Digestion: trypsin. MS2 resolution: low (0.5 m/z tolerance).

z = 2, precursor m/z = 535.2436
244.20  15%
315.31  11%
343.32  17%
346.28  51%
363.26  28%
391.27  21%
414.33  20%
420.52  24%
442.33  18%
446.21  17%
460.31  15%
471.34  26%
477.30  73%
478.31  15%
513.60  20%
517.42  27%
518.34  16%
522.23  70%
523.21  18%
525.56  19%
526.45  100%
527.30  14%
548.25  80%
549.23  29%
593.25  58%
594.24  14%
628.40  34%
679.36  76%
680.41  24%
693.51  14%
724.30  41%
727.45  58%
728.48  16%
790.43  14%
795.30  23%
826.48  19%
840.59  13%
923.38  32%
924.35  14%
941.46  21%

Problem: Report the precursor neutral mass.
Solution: With 1.00728 as the proton mass, (m/z − 1.00728) × 2 = 1068.473 Da.

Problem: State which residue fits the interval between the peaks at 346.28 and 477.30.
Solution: The gap amounts to 131.02; the matching residue is methionine (M) at residue mass 131.04.

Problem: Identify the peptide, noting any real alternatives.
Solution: GADFMAMAQK
Estimated confidence: 99%
Runners-up: none

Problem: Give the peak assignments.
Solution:
* 346.28 = y3 +AQK
* 477.30 = y4 +M
* 548.25 = y5 +A
* 679.36 = y6 +M
* 826.48 = y7 +F
* 941.46 = y8 +D
* 471.34 = y8(2+)
* 244.20 = b3 +GAD
* 391.27 = b4 +F
* 522.23 = b5 +M
* 593.25 = b6 +A
* 724.30 = b7 +M
* 795.30 = b8 +A
* 923.38 = b9 +Q
* 460.31 = y4-NH3
* 363.26 = a4
* 526.45 = p-H2O(2+)
* 478.31 = y4 M+1
* 523.21 = b5 M+1
* 549.23 = y5 M+1
* 594.24 = b6 M+1
* 680.41 = y6 M+1
* 924.35 = b9 M+1

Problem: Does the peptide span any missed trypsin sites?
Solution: None were missed.

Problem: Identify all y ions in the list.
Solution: y3, y4, y5, y6, y7 and y8.

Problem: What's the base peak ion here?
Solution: The m/z 526.45 peak is p-H2O(2+), meaning the whole peptide after loss of water.